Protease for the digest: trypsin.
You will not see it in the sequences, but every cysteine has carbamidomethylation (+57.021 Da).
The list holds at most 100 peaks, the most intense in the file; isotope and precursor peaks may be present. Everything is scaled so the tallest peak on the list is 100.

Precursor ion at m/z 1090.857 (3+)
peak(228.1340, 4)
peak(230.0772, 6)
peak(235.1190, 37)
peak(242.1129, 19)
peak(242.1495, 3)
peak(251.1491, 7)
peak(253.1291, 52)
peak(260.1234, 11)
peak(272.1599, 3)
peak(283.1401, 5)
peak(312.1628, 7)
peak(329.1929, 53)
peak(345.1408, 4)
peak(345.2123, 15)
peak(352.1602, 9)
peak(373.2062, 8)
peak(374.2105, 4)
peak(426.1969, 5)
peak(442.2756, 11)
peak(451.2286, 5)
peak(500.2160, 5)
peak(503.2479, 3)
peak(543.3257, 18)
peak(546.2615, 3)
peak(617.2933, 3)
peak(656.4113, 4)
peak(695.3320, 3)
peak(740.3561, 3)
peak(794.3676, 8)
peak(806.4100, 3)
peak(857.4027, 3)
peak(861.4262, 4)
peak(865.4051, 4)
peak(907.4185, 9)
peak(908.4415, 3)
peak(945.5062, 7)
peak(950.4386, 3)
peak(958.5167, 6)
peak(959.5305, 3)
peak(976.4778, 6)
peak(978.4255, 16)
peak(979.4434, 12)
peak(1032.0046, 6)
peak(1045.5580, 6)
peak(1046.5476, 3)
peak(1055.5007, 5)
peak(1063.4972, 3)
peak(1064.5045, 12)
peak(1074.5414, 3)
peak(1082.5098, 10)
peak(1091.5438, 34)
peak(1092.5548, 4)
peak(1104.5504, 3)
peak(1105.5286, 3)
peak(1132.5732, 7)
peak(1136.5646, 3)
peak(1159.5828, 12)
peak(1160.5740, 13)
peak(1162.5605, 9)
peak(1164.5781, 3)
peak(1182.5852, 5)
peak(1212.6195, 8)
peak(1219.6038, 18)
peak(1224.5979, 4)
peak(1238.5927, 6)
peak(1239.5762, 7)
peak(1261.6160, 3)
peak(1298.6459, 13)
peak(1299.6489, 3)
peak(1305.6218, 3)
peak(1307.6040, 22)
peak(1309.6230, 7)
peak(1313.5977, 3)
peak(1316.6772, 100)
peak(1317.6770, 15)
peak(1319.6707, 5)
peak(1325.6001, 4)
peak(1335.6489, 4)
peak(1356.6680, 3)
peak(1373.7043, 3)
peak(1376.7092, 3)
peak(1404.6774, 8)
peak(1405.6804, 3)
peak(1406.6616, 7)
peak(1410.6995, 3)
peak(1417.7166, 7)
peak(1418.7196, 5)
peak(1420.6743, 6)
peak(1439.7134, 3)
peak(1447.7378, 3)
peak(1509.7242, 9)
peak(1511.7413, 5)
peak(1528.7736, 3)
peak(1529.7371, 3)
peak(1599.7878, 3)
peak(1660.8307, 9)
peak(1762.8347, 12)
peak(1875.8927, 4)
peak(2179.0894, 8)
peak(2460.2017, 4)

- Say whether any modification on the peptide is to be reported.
  No modification to report.

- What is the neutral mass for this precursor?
  From (m/z − 1.00728) × 3 we get 3269.549 Da.

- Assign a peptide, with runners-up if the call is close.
  1. DVHPGQSGEALFSIATDQTPSSSSNTITLPGR - 0.90

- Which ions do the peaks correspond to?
  235.12 internal HP, 272.16 y5^2, 283.14 internal PGQ, 312.16 y3-NH3, 329.19 y3, 345.14 internal TDQ, 352.16 b3, 373.21 internal SIAT, 374.21 internal SIAT M+1, 442.28 y4, 543.33 y5, 546.26 b11^2, 656.41 y6, 908.44 y18-NH3^2, 958.52 y9, 978.43 b10, 1045.56 y10, 1132.57 y11, 1182.59 y23^2, 1219.60 y12, 1238.59 b12, 1298.65 y13-H2O, 1299.65 y13-H2O M+1, 1307.60 b13-H2O, 1316.68 y13, 1317.68 y13 M+1, 1325.60 b13, 1406.66 b28-NH3^2, 1417.72 y14, 1418.72 y14 M+1, 1420.67 b14-H2O, 1509.72 b15, 1511.74 b30-NH3^2, 1528.77 y30^2, 1660.83 y16

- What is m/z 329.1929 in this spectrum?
  The identity of the m/z 329.1929 peak is y3: the last 3 residues (PGR), charge 1+.

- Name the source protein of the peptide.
  Fragile X related 2, frx2 (A0A3Q0KCP9), residues 53 to 84.

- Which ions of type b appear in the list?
  b3, b10, b11, b12, b13 and b15.

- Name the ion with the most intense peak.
  The identity of the m/z 1316.6772 peak is y13: the last 13 residues (PSSSSNTITLPGR), charge 1+.